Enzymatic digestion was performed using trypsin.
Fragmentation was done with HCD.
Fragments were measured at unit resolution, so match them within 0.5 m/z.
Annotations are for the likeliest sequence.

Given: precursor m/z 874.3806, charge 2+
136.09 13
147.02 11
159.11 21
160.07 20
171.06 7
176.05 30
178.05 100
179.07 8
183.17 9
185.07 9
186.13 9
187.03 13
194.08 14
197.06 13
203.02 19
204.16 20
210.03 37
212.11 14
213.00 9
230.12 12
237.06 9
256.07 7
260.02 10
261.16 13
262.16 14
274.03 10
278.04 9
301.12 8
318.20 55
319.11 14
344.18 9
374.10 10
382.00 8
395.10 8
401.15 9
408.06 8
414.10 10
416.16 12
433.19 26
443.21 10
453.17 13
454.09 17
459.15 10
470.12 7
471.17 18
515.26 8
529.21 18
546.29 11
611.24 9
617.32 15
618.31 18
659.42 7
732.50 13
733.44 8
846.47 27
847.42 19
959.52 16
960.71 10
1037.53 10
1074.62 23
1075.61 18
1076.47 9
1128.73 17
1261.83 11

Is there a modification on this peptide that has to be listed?
Negative.

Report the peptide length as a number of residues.
Its length is 17 residues.

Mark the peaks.
* 147.02 = y1 +K
* 204.16 = y2 +G
* 261.16 = y3 +G
* 318.20 = y4 +G
* 433.19 = y5 +D
* 546.29 = y6 +L
* 617.32 = y7 +A
* 732.50 = y8 +D
* 846.47 = y9 +N
* 959.52 = y10 +L
* 1074.62 = y11 +D
* 374.10 = b4
* 301.12 = y4-NH3
* 416.16 = y5-NH3
* 470.12 = b5-H2O
* 471.17 = b5-NH3
* 159.11 = immonium W
* 847.42 = y9 M+1
* 960.71 = y10 M+1
* 1075.61 = y11 M+1

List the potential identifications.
{"SGNDNWDLNDALDGGGK": "high"}

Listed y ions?
y1, y2, y3, y4, y5, y6, y7, y8, y9, y10 and y11.

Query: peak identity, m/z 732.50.
m/z 732.50 is assigned as y8, that is, the last 8 residues (DALDGGGK), charge 1+.

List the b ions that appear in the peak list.
b4.

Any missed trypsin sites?
It has none.